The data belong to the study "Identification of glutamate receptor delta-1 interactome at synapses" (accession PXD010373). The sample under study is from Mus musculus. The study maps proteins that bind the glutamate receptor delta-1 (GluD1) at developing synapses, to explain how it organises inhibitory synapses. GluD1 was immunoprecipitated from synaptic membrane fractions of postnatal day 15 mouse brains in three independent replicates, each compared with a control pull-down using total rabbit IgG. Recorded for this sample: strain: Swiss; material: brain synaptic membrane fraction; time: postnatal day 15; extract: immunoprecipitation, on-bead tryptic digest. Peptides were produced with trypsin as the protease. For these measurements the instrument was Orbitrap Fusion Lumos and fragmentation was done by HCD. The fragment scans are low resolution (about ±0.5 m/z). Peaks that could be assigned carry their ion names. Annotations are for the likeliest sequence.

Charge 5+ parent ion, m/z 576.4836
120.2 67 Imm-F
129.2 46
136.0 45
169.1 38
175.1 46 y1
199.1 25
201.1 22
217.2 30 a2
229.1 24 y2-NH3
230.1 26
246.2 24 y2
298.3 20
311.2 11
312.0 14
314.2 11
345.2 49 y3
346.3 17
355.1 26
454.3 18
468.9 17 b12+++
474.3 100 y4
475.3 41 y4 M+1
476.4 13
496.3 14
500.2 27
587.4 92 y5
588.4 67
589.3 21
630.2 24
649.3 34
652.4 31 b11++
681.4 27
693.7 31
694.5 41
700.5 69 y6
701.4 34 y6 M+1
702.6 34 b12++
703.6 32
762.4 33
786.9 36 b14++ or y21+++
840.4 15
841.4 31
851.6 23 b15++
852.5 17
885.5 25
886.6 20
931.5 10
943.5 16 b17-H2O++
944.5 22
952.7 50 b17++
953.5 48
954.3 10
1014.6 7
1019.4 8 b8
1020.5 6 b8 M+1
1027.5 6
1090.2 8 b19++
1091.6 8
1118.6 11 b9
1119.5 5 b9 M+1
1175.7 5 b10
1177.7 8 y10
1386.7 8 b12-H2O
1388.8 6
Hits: {"IMEFHHSHVGQTPAESDFQLLEVAR": 0.99}
Chemical formula: C127H192N36O39S; Calculated monoisotopic mass: 2877.3868 Da; Mass error: -1.8 ppm; Matched intensity: 48%; Bond coverage: 13 of 24; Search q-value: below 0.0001; From protein: FERM, ARHGEF and pleckstrin domain-containing protein 1 (Farp1, F8VPU2); Observed mass: 2877.382 Da